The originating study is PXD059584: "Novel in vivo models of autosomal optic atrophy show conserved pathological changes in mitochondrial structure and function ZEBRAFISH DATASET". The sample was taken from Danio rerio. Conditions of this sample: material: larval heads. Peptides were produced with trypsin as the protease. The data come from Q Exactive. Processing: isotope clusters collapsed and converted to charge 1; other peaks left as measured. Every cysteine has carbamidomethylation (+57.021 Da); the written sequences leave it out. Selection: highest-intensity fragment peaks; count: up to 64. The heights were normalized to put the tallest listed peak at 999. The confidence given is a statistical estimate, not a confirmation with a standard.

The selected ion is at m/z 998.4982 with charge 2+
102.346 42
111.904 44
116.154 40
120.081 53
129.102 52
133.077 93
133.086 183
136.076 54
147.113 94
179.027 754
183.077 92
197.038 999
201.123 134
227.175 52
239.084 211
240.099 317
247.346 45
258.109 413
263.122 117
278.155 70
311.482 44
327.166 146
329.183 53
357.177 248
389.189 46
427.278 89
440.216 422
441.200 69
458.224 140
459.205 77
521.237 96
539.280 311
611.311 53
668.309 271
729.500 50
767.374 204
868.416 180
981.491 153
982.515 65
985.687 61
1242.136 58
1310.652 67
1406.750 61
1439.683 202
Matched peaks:
147.113	y(1)
278.155	y(2)
521.237	y(4)
668.309	y(5)
767.374	y(6)
868.416	y(7)
981.491	y(8)
1310.652	y(11)
1439.683	y(12)
258.109	b(3)
357.177	b(4)
458.224	b(5)
129.102	y(1)-H2O
389.189	y(3)-H2O
183.077	b(2)-H2O
240.099	b(3)-H2O
440.216	b(5)-H2O
539.280	b(6)-H2O
329.183	a(4)
201.123	internal VT
459.205	internal TVEE
120.081	Imm-F
Sequence: [Acetyl]-ASGVTVEETVLTVFNEMK (0.99)
PTMs: acetylation on the N-terminus
Elemental formula: C87H142N20O31S
Mass error: -2.6 ppm
Protein match: Cofilin-1 (cfl1, Q6TH32)
Position in protein: 2-19
Species: Danio rerio
Order taken from the database: A1-G3, E8-V10, N15-E16